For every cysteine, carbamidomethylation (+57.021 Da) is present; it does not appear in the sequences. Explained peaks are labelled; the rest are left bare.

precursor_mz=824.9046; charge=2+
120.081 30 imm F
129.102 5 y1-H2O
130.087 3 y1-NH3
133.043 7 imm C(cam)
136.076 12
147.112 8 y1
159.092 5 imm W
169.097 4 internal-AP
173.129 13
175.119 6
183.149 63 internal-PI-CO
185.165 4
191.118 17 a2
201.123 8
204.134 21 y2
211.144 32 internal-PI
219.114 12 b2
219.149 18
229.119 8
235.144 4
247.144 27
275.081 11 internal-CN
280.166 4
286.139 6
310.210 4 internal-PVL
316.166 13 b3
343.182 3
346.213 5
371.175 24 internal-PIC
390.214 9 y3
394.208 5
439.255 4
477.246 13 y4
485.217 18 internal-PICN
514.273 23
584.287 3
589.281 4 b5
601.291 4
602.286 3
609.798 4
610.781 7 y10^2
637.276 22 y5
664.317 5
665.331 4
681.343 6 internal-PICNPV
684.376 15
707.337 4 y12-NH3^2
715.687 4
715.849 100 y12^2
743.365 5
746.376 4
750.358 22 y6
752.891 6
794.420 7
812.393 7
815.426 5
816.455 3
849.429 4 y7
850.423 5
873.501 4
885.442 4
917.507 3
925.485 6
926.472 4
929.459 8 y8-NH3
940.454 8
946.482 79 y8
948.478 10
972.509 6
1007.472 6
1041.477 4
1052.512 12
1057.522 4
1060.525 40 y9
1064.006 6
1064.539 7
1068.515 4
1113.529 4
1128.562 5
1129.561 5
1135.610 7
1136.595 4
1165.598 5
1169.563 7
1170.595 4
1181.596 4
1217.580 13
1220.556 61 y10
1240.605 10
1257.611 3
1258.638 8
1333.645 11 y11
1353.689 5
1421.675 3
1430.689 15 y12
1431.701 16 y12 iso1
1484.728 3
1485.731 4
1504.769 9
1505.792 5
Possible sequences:
- FAPICNPVLCSWGK, probability 99%
Modifications: only the fixed ones
Monoisotopic mass: 1647.7902 Da
Precursor error: +2.7 ppm
Intensity explained: 62%
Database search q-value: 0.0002
Protein: S-formylglutathione hydrolase (Esd, Q9R0P3)
Protein's organism: Mus musculus
Stretches of unproven order: F1-A2

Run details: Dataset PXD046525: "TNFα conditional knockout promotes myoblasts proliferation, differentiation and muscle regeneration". Sample from Mus musculus. Recorded for this sample: material: primary myoblasts; genotype: floxed control (Tnf flox); time: 2 days differentiation; extract: cytoplasmic protein fraction. The proteins had been digested by trypsin. Note that the data were acquired on Orbitrap Exploris 480 with HCD fragmentation.